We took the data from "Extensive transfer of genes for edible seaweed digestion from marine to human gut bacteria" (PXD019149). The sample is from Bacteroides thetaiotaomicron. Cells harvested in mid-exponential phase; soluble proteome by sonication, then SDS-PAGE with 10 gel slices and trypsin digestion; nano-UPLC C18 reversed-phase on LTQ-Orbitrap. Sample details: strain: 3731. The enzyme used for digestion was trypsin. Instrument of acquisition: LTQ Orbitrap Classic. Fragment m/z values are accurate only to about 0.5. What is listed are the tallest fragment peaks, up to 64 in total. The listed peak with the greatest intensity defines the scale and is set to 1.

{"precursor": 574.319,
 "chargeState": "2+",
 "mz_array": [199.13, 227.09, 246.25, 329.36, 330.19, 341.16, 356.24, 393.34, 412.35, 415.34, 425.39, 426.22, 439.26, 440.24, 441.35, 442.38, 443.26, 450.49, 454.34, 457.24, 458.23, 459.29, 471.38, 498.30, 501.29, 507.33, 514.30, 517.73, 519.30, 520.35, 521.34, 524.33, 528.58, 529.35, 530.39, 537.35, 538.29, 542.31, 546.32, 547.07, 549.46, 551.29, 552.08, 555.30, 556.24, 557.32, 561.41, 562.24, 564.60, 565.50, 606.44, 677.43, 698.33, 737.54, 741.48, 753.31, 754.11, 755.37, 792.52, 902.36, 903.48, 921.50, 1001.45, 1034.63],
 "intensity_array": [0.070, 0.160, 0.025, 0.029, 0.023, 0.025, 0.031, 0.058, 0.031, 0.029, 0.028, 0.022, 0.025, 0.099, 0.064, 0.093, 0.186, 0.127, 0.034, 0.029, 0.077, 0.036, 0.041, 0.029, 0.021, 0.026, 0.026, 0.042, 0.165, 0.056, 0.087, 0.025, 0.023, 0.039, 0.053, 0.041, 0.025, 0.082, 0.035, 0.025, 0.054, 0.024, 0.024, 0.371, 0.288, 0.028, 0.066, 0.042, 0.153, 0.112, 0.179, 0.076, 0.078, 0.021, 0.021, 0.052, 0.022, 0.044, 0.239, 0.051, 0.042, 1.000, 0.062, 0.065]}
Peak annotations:
mz,ion
246.25,y2 +VK
393.34,y3 +F
450.49,y4 +G
549.46,y5 +V
606.44,y6 +G
677.43,y7 +A
792.52,y8 +D
921.50,y9 +E
1034.63,y10 +L
227.09,b2 +IL
356.24,b3 +E
471.38,b4 +D
542.31,b5 +A
698.33,b7 +GV
755.37,b8 +G
902.36,b9 +F
1001.45,b10 +V
524.33,b5-H2O
737.54,b8-H2O
199.13,a2
443.26,a4
Call: ILEDAGVGFVK, 0.99
PTMs: none; Molecular formula: C53H86N12O16; Calculated monoisotopic mass: 1146.6285 Da; Matched intensity: 51%; Cleavages seen: 10 of 10; Protein: Phosphoribosylformylglycinamidine synthase (purL, A0AAW5ND70); Measured neutral mass: 1146.623 Da